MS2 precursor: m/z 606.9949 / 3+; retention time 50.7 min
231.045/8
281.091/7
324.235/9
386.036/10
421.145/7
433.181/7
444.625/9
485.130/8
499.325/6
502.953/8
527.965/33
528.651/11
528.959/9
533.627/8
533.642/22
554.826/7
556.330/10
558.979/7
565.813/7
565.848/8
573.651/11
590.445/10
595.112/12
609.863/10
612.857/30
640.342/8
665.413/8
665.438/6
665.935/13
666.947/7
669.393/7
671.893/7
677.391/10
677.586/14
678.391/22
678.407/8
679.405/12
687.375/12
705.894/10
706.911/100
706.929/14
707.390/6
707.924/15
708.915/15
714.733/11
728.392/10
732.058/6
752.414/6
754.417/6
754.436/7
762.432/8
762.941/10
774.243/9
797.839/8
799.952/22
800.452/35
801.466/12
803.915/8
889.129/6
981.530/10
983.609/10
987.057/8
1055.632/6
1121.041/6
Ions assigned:
y8	983.61
y9++	565.85
y12++	678.41
y13++	706.91
y14++	799.95
y14++ isotope	800.45
Best match: GYWGGPAFLRKLFHLG, probability 0.90
Mods: none
Mass error: -5.5 ppm
Share of listed intensity explained: 24%
Bonds covered: 5 of 15
Species: Mus musculus
Observed mass: 1817.963 Da
Order not fixed by the main ion series: G1-Y2, G5-A7, L9-G16

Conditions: The sample under study is from Mus musculus. Sample conditions: material: liver; extract: endogenous peptide extract. The peptides were measured without protease digestion. Run on timsTOF HT.